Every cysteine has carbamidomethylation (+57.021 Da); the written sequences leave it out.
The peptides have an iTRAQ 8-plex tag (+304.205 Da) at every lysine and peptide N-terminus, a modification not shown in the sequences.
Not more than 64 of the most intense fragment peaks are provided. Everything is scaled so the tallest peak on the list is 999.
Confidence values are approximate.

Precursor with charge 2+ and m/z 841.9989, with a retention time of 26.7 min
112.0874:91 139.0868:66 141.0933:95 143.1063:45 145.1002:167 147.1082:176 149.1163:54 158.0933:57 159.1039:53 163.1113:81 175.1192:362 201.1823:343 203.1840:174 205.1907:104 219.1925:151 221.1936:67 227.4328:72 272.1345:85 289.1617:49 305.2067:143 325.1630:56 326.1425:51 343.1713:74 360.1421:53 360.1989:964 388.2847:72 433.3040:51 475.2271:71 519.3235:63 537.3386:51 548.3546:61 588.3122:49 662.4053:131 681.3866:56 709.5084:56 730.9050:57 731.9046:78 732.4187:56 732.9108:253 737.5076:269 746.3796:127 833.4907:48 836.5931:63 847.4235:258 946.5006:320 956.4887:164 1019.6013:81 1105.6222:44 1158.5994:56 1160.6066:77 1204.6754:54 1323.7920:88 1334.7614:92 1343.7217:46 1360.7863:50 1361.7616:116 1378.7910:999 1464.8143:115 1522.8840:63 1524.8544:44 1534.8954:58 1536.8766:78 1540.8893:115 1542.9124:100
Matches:
1) KVTGTLDANR: secure
Modified residues: only the fixed ones
Chemical formula: C58[13C]14H127N21[15N]2O22
Bonds covered: 8 of 9
Measured neutral mass: 1681.983 Da
Order taken from the database: G4-T5
Ion assignments:
112.0874 91 immonium R-NH3
139.0868 66 unknown
141.0933 95 unknown
143.1063 45 unknown
145.1002 167 unknown
147.1082 176 unknown
149.1163 54 unknown
158.0933 57 y1-NH3
159.1039 53 unknown
163.1113 81 unknown
175.1192 362 y1
201.1823 343 unknown
203.1840 174 unknown
205.1907 104 unknown
219.1925 151 unknown
221.1936 67 unknown
227.4328 72 unknown
272.1345 85 y2-NH3
289.1617 49 y2
305.2067 143 unknown
325.1630 56 unknown
326.1425 51 unknown
343.1713 74 y3-NH3
360.1421 53 unknown
360.1989 964 y3
388.2847 72 unknown
433.3040 51 unknown
475.2271 71 y4
519.3235 63 unknown
537.3386 51 unknown
548.3546 61 b5++
588.3122 49 y5
662.4053 131 b7++
681.3866 56 unknown
709.5084 56 a1
730.9050 57 unknown
731.9046 78 unknown
732.4187 56 unknown
732.9108 253 unknown
737.5076 269 b1
746.3796 127 y7
833.4907 48 p-NH3++
836.5931 63 b2
847.4235 258 y8
946.5006 320 y9
956.4887 164 unknown
1019.6013 81 unknown
1105.6222 44 unknown
1158.5994 56 unknown
1160.6066 77 unknown
1204.6754 54 unknown
1323.7920 88 b7
1334.7614 92 unknown
1343.7217 46 unknown
1360.7863 50 unknown
1361.7616 116 unknown
1378.7910 999 unknown
1464.8143 115 unknown
1522.8840 63 unknown
1524.8544 44 unknown
1534.8954 58 unknown
1536.8766 78 unknown
1540.8893 115 unknown
1542.9124 100 unknown

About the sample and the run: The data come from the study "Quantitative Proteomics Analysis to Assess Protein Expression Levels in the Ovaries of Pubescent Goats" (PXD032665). Derived from Capra hircus. The sample: strain: Anhui white goat; material: ovary; itraq mix: prepubertal and pubertal ovaries. The peptides result from digestion with trypsin. Analysis was carried out on Q Exactive HF.